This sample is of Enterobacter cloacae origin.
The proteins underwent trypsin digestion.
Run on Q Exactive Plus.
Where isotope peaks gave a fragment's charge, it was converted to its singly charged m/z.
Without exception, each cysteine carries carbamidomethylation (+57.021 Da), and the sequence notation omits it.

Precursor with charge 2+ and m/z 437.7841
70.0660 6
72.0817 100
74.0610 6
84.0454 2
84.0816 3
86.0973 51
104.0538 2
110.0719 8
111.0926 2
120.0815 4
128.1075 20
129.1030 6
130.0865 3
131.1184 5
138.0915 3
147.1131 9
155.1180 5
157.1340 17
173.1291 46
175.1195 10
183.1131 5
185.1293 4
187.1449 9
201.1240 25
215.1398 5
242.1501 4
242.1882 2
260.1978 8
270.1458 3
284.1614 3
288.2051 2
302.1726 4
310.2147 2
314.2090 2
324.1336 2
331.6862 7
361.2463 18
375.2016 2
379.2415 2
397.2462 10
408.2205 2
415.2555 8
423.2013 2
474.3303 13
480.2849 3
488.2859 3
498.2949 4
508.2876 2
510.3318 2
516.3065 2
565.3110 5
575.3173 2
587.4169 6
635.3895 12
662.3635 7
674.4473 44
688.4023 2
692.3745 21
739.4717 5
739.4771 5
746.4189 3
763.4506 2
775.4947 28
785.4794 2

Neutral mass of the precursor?
Taking the proton mass 1.00728 off the m/z and then multiplying by 2 gives 873.554 Da.

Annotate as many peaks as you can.
147.1131 is y_1 +K, 260.1978 is y_2 +L, 361.2463 is y_3 +T, 474.3303 is y_4 +I, 587.4169 is y_5 +I, 674.4473 is y_6 +S, 775.4947 is y_7 +T, 201.1240 is b_2 +VT, 129.1030 is y_1-H2O, 130.0865 is y_1-NH3, 242.1882 is y_2-H2O, 379.2415 is y_7-H2O++, 183.1131 is b_2-H2O, 270.1458 is b_3-H2O, 173.1291 is a_2, 187.1449 is int. IT-CO, 215.1398 is int. IT, 284.1614 is int. TSI-H2O, 302.1726 is int. TSI, 314.2090 is int. SII, 415.2555 is int. TSII, 72.0817 is immonium V, 74.0610 is immonium T, 84.0816 is immonium K-NH3, 86.0973 is immonium L/I

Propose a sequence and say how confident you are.
  VTSIITLK: high, 99%

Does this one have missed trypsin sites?
Missed cleavages: none.

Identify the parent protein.
Orotate phosphoribosyltransferase (pyrE, A0A4Q2E6J4), residues 178 to 185.

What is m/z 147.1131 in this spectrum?
Assignment for m/z 147.1131: y_1, i.e. the last residue (K), charge 1+.